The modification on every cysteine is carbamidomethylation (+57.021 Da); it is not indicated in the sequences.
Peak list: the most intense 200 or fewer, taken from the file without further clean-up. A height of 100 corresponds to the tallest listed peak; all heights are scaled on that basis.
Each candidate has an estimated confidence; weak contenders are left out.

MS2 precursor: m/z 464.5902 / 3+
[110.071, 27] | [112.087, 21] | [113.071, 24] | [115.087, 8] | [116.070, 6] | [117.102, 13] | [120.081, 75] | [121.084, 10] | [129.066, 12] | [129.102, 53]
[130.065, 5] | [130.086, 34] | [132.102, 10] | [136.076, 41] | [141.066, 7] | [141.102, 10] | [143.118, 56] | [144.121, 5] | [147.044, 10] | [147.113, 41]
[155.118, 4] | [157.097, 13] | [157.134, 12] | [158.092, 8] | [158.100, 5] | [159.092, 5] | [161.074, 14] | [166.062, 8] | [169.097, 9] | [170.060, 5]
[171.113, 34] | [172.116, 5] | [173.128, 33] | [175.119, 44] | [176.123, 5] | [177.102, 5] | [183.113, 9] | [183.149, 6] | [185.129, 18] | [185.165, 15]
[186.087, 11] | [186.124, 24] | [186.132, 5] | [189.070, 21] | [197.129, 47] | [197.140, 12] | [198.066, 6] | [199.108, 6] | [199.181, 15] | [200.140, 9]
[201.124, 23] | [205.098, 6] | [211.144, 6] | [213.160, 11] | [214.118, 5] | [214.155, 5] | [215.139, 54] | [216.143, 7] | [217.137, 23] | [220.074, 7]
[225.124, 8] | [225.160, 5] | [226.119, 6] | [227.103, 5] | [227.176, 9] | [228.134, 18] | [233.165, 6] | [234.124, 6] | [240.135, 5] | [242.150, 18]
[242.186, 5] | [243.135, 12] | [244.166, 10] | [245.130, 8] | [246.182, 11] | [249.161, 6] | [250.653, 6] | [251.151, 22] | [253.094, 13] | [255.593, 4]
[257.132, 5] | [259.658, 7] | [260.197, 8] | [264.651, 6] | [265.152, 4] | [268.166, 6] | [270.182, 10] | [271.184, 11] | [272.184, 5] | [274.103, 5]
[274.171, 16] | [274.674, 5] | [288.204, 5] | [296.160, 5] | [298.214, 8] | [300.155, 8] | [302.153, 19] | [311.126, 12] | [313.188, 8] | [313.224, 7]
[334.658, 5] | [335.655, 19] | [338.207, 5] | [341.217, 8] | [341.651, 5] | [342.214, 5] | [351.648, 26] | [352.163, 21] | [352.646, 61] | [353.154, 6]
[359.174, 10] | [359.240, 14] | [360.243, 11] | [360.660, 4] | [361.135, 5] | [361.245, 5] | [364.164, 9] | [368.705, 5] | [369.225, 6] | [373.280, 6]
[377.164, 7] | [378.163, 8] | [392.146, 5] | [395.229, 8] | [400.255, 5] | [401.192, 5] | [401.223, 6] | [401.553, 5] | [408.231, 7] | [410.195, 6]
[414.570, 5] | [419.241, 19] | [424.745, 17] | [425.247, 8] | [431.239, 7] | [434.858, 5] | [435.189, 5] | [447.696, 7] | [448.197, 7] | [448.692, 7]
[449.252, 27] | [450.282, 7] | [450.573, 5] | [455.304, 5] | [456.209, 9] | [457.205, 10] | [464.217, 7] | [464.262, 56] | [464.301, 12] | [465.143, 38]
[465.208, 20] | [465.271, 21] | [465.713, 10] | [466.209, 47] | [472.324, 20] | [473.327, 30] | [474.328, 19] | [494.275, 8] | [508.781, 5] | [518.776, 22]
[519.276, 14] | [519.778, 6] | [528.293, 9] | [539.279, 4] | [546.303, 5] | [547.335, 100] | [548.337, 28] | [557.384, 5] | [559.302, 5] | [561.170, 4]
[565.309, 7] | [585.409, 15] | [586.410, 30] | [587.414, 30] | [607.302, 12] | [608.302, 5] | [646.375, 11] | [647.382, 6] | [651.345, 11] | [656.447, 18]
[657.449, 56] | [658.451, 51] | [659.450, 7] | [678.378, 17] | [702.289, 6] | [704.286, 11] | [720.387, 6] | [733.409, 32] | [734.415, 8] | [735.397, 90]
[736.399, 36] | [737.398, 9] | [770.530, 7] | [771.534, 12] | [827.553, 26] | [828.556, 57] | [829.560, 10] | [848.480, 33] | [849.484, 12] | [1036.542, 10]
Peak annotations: 147.113 = y1 +K, 450.282 = y3 +FR, 547.335 = y4 +P, 274.171 = y4++, 678.378 = y5 +M, 735.397 = y6 +G, 848.480 = y7 +L, 424.745 = y7++, 1036.542 = y9 +GM, 518.776 = y9++, 243.135 = b2 +EL, 129.102 = y1-H2O, 130.086 = y1-NH3, 225.124 = b2-H2O, 338.207 = b3-H2O, 395.229 = b4-H2O, 215.139 = a2, 302.153 = int(LGM), 359.174 = int(GMLG), 112.087 = immonium R-NH3, 120.081 = immonium F, 121.084 = immonium F 13C, 216.143 = a2 13C, 274.674 = y4++ 13C, 425.247 = y7++ 13C, 519.276 = y9++ 13C, 519.778 = y9++ 13C2, 548.337 = y4 13C, 736.399 = y6 13C, 737.398 = y6 13C2, 849.484 = y7 13C
Proposed peptides:
1. ELLGMLGMPFRK | confident, 99%
Monoisotopic mass: 1390.7465 Da
Neutral mass: 1390.749 Da
Order taken from the database: E1-L2, G4-M5, F10-R11
Probable co-eluting peptide: VGLAILAIR/2 at m/z 463.31, with 157.097 = b2, 175.119 = y1, 270.182 = b3, 288.204 = y2, 341.217 = b4, 359.240 = y3, 472.324 = y4, 585.409 = y5, 656.447 = y6

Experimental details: The protease used was trypsin. The instrument in this experiment was Orbitrap Exploris 480; ions were fragmented by HCD.